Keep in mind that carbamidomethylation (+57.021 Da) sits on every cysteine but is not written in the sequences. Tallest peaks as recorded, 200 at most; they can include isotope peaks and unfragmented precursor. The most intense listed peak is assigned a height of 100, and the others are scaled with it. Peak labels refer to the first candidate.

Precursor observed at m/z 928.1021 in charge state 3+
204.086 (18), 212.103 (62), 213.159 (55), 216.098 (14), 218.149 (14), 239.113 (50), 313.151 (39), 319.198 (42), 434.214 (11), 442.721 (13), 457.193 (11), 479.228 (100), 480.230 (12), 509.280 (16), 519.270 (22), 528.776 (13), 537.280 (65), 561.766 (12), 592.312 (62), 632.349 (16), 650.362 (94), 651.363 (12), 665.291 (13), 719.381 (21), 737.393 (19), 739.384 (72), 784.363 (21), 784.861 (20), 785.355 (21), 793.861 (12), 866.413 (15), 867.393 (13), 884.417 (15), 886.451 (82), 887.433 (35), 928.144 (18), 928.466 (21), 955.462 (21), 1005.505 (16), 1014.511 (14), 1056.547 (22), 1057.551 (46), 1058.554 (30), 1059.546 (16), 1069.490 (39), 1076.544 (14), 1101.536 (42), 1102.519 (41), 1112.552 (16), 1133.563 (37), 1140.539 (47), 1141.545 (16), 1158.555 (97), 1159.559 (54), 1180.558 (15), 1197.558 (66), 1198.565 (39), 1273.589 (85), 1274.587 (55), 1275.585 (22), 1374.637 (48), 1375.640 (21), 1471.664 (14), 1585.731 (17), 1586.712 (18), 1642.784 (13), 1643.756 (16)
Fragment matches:
| m/z | ion |
|---|---|
| 218.149 | y2 +AK |
| 319.198 | y3 +T |
| 479.228 | y4 +C |
| 592.312 | y5 +L |
| 739.384 | y6 +F |
| 886.451 | y7 +F |
| 1014.511 | y8 +Q |
| 1101.536 | y9 +S |
| 1158.555 | y10 +G |
| 1273.589 | y11 +N(+0.98) |
| 1374.637 | y12 +T |
| 1585.731 | y14 +PN |
| 239.113 | b2 +HT |
| 537.280 | b6 |
| 650.362 | b7 +L |
| 737.393 | b8 +S |
| 884.417 | b9 +M(+15.99) |
| 442.721 | b9^2 |
| 955.462 | b10 +A |
| 1069.490 | b11 +N |
| 1140.539 | b12 +A |
| 1197.558 | b13 +G |
| 1471.664 | y13-NH3 |
| 784.363 | y14-H2O^2 |
| 519.270 | b6-H2O |
| 632.349 | b7-H2O |
| 719.381 | b8-H2O |
| 866.413 | b9-H2O |
| 1005.505 | b11-CH4SO |
| 1076.544 | b12-CH4SO |
| 561.766 | b12-H2O^2 |
| 1133.563 | b13-CH4SO |
| 1180.558 | b13-NH3 |
| 509.280 | a6 |
| 1112.552 | a12 |
| 212.103 | int. PN |
| 216.098 | int. NT |
| 313.151 | int. PNT |
| 480.230 | y4 isotope |
| 651.363 | b7 isotope |
| 784.861 | y14-H2O^2 isotope |
| 1141.545 | b12 isotope |
| 1159.559 | y10 isotope |
| 1198.565 | b13 isotope |
| 1274.587 | y11 isotope |
| 1275.585 | y11 2nd isotope |
| 1375.640 | y12 isotope |
Interpretation: HTGAGILSM(+15.99)ANAGPNTN(+0.98)GSQFFLCTAK (98%)
Elemental formula: C118H184N34O40S2
Monoisotopic mass: 2781.2850 Da
Precursor mass error: -0.2 ppm
Share of listed intensity explained: 79%
Bonds covered: 20 of 26
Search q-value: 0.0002

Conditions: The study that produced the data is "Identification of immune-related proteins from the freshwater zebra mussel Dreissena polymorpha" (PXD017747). The sample was sourced from Dreissena polymorpha. Peptides were produced with trypsin as the protease. These spectra were measured on Q Exactive HF.